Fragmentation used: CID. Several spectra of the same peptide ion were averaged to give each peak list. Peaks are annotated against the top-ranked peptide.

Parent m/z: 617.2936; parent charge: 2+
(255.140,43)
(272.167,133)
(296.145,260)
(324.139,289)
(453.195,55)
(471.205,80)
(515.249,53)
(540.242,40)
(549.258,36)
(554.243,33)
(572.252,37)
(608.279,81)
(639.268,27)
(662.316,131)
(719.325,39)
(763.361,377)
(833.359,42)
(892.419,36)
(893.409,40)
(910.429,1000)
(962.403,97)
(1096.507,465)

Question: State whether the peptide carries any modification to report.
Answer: No, none.

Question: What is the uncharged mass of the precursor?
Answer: Computed: 1232.573 Da. Method: (m/z − 1.00728) × 2.

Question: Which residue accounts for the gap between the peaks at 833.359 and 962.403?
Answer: Gap 129.044: glutamate (E), residue mass 129.043.

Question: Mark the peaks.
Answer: 272.167: y2 +PR; 515.249: y4 +NE; 662.316: y5 +F; 763.361: y6 +T; 910.429: y7 +F; 1096.507: y8 +W; 324.139: b2 +HW; 471.205: b3 +F; 572.252: b4 +T; 719.325: b5 +F; 833.359: b6 +N; 962.403: b7 +E; 255.140: y2-NH3; 892.419: y7-H2O; 893.409: y7-NH3; 540.242: y8-NH3++; 453.195: b3-H2O; 554.243: b4-H2O; 296.145: a2; 608.279: prec-H2O++

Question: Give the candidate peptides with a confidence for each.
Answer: HWFTFNEPR
Assignment confidence: 99%
Could also be: none